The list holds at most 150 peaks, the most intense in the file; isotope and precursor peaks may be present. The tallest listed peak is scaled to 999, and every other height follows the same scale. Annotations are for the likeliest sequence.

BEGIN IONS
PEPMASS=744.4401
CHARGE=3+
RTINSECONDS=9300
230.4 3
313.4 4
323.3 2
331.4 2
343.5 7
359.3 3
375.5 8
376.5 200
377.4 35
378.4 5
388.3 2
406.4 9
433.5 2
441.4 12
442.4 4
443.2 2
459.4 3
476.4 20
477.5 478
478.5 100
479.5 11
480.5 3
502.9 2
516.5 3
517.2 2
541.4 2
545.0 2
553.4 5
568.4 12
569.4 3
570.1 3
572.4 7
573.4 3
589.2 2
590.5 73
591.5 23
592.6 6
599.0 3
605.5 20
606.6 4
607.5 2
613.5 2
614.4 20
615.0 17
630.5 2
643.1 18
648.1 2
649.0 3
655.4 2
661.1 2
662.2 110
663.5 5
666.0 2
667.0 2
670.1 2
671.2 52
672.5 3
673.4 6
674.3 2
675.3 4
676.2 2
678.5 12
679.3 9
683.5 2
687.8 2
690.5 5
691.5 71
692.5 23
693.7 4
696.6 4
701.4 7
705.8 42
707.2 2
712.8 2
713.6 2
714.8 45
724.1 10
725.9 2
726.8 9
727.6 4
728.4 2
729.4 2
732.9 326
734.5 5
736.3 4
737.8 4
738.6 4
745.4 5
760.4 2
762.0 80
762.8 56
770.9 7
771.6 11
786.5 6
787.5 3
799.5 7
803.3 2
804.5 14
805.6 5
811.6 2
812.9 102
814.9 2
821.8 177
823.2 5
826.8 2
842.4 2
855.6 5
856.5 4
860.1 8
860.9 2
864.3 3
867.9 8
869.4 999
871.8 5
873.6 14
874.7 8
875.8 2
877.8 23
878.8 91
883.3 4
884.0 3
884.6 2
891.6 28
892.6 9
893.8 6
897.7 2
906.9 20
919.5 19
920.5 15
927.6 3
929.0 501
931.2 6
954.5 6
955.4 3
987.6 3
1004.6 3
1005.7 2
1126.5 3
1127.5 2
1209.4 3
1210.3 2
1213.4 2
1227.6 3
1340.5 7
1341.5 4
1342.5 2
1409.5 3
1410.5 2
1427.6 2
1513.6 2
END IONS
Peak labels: y1 +K[TMT6plex] 376.5, y2 +T 477.5, y3 +I 590.5, y4 +T 691.5, y6 +SL 891.6, b12++ 671.2, b15++ +SLT 821.8, b11-H2O++ 605.5, b12-H2O++ 662.2, b14-H2O++ 762.0, b16-H2O++ 869.4, b15-H2O++ or b15-NH3++ 812.9, y1 isotope 377.4, y2 isotope 478.5, y3 isotope 591.5, y4 isotope 692.5, y6 isotope 892.6
Peptide candidates:
* [TMT6plex]-IGPAPAFAGDTISLTITK[TMT6plex], 90%
Theoretical neutral mass: 2230.2979 Da | Intensity explained: 60% | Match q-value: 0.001 | Protein: Fibulin-2 (Fbln2, P37889) | Taxon: Mus musculus

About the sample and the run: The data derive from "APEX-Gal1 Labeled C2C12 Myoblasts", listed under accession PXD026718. Taxon: Mus musculus. Experimental condition: strain: C2C12; material: myoblast cells; treatment: APEX-galectin-1 proximity labeling; extract: streptavidin enrichment of biotinylated proteins. The proteins had been digested by trypsin. Peptides were fragmented with CID and the spectra were recorded on Orbitrap Fusion. MS2 resolution: low (0.5 m/z tolerance).